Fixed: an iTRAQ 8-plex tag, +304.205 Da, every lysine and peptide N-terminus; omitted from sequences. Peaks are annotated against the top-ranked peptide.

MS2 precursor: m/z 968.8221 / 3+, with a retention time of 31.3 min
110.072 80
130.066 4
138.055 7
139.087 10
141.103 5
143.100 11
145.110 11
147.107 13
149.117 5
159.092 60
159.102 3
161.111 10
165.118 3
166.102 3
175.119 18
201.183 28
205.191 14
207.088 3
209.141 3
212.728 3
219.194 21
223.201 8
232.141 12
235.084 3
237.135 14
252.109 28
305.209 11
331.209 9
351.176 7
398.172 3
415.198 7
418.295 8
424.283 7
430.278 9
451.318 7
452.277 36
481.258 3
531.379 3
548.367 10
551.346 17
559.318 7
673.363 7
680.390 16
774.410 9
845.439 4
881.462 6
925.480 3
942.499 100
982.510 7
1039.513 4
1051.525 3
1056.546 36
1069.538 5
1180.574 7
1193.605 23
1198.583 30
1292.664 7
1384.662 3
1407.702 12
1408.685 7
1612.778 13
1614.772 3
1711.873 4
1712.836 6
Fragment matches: y1 (175.119), y2 (232.141), y3 (331.209), y4 (430.278), y5 (559.318), y6 (673.363), y7 (774.410), y8 (845.439), y9 (942.499), y10 (1056.546), y11 (1193.605), y12 (1292.664), y13 (1407.702), b1 (452.277), b2 (551.346), b3 (680.390), b5 (881.462), b6 (982.510), b7 (1069.538), b8 (1198.583), b9 (1384.662), b11 (1612.778), b12 (1711.873), y9-NH3 (925.480), y10-NH3 (1039.513), b7-H2O (1051.525), b8-H2O (1180.574), a1 (424.283), VH-CO internal (209.141), VH internal (237.135), HN internal (252.109), VHN internal (351.176), WLD internal (415.198), immonium H (110.072), immonium W (159.092)
Top hit: FVESNTSEWLDVHNPATNEVVGR
Match probability: 99%
Elemental formula: C120[13C]7H194N35[15N]O42; Monoisotopic mass: 2903.4357 Da; Intensity explained: 73%; Bond coverage: 21 of 22; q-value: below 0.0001; Protein's organism: Acanthochromis polyacanthus; Precursor neutral mass: 2903.444 Da

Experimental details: The sample comes from Acanthochromis polyacanthus. The proteins underwent trypsin digestion. Source instrument: Q Exactive HF.